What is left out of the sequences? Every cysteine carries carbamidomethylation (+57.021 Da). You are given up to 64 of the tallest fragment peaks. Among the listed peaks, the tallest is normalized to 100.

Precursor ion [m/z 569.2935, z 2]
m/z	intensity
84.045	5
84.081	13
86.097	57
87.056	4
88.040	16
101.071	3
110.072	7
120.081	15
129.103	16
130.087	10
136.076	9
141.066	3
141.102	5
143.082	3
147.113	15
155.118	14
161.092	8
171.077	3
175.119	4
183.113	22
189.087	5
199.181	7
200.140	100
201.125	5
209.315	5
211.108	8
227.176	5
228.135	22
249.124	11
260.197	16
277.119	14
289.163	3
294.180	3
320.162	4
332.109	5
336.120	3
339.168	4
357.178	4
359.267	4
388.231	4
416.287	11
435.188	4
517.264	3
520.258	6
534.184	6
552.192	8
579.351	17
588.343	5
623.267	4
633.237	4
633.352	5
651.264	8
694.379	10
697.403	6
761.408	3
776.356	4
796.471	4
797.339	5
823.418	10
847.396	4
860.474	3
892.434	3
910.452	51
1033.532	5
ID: NLSEDYGVLK
Estimated confidence: secure
Modified residues: none; Share of listed intensity explained: 67%; Backbone bonds with an ion: 8 of 9; Stretches of unproven order: N1-L2
Peaks accounted for:
84.045	5	immonium E-H2O
84.081	13	immonium K-NH3
86.097	57	immonium L/I
87.056	4	a1+
88.040	16	immonium D
101.071	3	unassigned
110.072	7	unassigned
120.081	15	unassigned
129.103	16	y1-H2O+
130.087	10	y1-NH3+
136.076	9	immonium Y
141.066	3	unassigned
141.102	5	unassigned
143.082	3	unassigned
147.113	15	y1+
155.118	14	unassigned
161.092	8	unassigned
171.077	3	unassigned
175.119	4	unassigned
183.113	22	internal LS-H2O
189.087	5	unassigned
199.181	7	unassigned
200.140	100	a2+
201.125	5	internal LS
209.315	5	unassigned
211.108	8	b2-NH3+
227.176	5	unassigned
228.135	22	b2+
249.124	11	unassigned
260.197	16	y2+
277.119	14	unassigned
289.163	3	unassigned
294.180	3	unassigned
320.162	4	internal YGV
332.109	5	internal SED
336.120	3	internal DYG
339.168	4	unassigned
357.178	4	unassigned
359.267	4	y3+
388.231	4	unassigned
416.287	11	y4+
435.188	4	internal DYGV
517.264	3	unassigned
520.258	6	unassigned
534.184	6	unassigned
552.192	8	unassigned
579.351	17	y5+
588.343	5	unassigned
623.267	4	unassigned
633.237	4	unassigned
633.352	5	unassigned
651.264	8	unassigned
694.379	10	y6+
697.403	6	unassigned
761.408	3	unassigned
776.356	4	unassigned
796.471	4	unassigned
797.339	5	unassigned
823.418	10	y7+
847.396	4	unassigned
860.474	3	unassigned
892.434	3	y8-H2O+
910.452	51	y8+
1033.532	5	unassigned

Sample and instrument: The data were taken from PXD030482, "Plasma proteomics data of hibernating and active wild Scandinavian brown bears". The sample under study is from Ursus arctos arctos. Plasma proteomics of wild subadult Scandinavian brown bears sampled during hibernation (winter) and in the active state (summer). Paired winter and summer samples from the same bears allow identification of proteins linked to hibernation physiology. Recorded for this sample: material: blood plasma (EDTA); extract: 50K MWCO filter permeate. The peptides result from digestion with trypsin. Precursors were fragmented using HCD; instrument: Q Exactive HF.